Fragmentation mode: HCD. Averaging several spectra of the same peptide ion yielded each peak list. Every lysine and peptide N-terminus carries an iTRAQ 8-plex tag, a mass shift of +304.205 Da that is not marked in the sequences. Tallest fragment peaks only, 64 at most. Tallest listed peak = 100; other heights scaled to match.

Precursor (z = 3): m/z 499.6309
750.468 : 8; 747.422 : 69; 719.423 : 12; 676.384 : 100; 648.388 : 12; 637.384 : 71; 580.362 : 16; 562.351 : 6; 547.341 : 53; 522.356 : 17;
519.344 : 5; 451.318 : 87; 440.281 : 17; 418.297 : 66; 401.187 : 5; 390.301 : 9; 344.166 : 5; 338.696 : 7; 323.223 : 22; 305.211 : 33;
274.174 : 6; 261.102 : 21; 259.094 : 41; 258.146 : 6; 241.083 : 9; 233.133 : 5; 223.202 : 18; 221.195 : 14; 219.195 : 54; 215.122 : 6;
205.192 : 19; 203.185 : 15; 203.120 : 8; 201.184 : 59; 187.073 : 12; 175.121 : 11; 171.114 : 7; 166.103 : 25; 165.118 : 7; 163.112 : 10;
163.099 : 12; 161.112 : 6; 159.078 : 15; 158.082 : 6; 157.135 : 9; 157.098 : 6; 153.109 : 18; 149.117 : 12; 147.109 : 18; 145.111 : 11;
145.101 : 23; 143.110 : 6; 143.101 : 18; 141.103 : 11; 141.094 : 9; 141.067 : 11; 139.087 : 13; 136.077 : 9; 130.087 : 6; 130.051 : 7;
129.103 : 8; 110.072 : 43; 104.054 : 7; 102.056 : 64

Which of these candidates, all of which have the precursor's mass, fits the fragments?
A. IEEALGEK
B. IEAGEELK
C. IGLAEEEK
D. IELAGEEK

IEEALGEK, listed as A. The b and y ion matches total 8 for A, 3 for B, 3 for C and 4 for D.

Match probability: 99%
Peak annotations: 102.06 -> imm E, 305.21 -> tag ion, 390.30 -> a1, 418.30 -> b1, 451.32 -> y1, 519.34 -> a2, 547.34 -> b2, 562.35 -> y2-18, 580.36 -> y2, 637.38 -> y3, 648.39 -> a3, 676.38 -> b3, 719.42 -> a4, 747.42 -> b4, 750.47 -> y4